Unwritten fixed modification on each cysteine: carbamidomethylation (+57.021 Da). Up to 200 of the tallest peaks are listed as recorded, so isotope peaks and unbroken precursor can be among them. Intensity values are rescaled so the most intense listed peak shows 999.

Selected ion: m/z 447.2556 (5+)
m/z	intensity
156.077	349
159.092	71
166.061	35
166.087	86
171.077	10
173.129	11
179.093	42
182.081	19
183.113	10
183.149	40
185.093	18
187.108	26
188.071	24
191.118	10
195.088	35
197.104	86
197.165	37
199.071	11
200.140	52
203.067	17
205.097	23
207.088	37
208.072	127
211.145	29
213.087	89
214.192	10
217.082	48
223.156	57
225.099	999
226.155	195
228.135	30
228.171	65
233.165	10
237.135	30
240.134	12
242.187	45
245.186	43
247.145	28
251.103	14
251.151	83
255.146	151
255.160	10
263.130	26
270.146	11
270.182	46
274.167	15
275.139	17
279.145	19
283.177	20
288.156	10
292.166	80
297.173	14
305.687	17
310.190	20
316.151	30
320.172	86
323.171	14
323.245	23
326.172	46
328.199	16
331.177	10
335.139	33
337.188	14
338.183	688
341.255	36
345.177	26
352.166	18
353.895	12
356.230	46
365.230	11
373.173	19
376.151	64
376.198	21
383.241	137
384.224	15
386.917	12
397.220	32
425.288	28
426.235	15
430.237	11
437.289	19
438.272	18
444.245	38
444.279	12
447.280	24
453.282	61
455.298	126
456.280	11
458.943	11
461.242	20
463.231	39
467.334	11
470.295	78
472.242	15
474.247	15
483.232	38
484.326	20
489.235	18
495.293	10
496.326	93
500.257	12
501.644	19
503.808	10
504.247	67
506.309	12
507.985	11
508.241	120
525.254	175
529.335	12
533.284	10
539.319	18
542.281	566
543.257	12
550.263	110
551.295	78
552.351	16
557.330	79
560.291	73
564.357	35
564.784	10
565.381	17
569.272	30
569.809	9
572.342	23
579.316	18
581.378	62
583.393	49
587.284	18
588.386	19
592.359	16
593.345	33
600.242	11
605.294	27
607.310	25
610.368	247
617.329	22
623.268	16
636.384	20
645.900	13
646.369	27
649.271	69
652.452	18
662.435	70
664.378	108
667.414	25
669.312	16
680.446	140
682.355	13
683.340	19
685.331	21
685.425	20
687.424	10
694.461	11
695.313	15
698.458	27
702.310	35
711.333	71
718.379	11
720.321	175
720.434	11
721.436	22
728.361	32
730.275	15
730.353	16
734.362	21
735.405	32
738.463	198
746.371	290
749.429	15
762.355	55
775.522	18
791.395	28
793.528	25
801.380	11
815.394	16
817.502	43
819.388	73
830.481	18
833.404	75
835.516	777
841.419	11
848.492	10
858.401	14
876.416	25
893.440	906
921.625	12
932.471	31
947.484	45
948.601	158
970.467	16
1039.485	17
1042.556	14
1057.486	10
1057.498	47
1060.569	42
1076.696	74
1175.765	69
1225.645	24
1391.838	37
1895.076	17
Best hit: SHLPDYKTDVKIPKNIKVH, confident
Mods: none
Precursor error: -0.5 ppm
Taxon: Caenorhabditis elegans
Cleavage: one end was not made by the enzyme
Matched peaks: 156.077: y1, 183.149: int LP-CO, 185.093: int PD-CO, 197.104: a2, 199.071: int TD-H2O, 200.140: int NI-CO, 207.088: b2-H2O, 211.145: int LP, 213.087: int PD, 214.192: int KI-CO, 217.082: int TD, 223.156: int HL-CO, 225.099: b2, 226.155: int PK, 228.135: int NI, 228.171: int VK, 237.135: y2-H2O, 242.187: int KI, 251.151: int HL, 255.146: y2, 292.166: int YK, 297.173: y5-NH3(2+), 305.687: y5(2+), 310.190: a3, 316.151: int TDV, 320.172: b3-H2O, 326.172: int LPD, 338.183: b3, 341.255: int VKI, 345.177: int KTD, 356.230: int KNI, 365.230: y3-H2O, 376.151: int PDY, 383.241: y3, 444.245: int KTDV, 453.282: int IPKN, 455.298: int NIKV, 456.280: int DVKI, 463.231: int HLPD, 467.334: int KIPK, 484.326: int KNIK, 489.235: int LPDY, 496.326: y4, 504.247: int PDYK, 508.241: int DYKT, 550.263: b5, 581.378: int PKNIK, 588.386: y10(2+), 593.345: y5-NH3, 605.294: int PDYKT, 610.368: y5, 645.900: y11(2+), 680.446: int PKNIKV, 687.424: y12-H2O(2+), 695.313: b6-H2O, 720.321: int PDYKTD, 721.436: y6-NH3, 738.463: y6, 835.516: y7, 841.419: b7, 948.601: y8, 1039.485: b9-H2O, 1057.498: b9, 1076.696: y9, 1175.765: y10, 1391.838: y12, 1895.076: y16

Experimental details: Sample species: Caenorhabditis elegans. Sample details: strain: syp-4::ha(ie29); gfp::cosa-1(meIs8); genotype: HA-tagged SYP-4, GFP-tagged COSA-1; material: meiotic nuclei from germline; time: young adult (48 hours after L1); medium: peptone-enriched nematode growth medium with E. coli OP50; treatment: bait: anti-HA antibody (SYP-4::HA); extract: anti-HA immunoprecipitation, in-gel digestion. Digestion enzyme: chymotrypsin.